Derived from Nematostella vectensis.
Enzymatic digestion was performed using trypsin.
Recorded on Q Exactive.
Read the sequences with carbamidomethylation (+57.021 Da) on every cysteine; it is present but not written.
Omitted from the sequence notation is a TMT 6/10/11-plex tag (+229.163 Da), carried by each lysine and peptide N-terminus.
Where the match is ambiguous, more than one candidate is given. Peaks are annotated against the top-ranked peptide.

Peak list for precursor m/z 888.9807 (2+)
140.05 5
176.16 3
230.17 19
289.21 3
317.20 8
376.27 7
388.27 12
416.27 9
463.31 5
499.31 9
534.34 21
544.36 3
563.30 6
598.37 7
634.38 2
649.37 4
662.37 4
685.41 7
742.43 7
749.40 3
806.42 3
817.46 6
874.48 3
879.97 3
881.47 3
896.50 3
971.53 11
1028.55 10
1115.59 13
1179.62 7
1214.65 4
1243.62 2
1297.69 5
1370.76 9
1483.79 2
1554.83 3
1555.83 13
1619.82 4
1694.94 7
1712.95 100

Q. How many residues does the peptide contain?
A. It has 14 residues.

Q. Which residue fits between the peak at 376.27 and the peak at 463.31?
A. The spacing of 87.04 matches serine (S), whose residue mass is 87.03.

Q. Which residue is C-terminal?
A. Lysine [K].

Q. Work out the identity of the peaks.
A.
mz,ion
230.17,tag ion
289.21,a1
317.20,b1
376.27,y1
388.27,a2
416.27,b2
463.31,y2
499.31,b3-CH4SO
534.34,y3
563.30,b3
598.37,b4-CH4SO
634.38,a4
649.37,y4
662.37,b4
685.41,b5-CH4SO
742.43,b6-CH4SO
749.40,b5
806.42,b6
817.46,y6
874.48,y7
879.97,p-H2O 2+
896.50,b8-CH4SO
971.53,y8
1028.55,y9
1115.59,y10
1179.62,b11-CH4SO
1214.65,y11
1243.62,b11
1297.69,y12-CH4SO

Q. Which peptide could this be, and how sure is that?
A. SVM[Oxidation]VSGPGPADASK
Estimated confidence: 0.99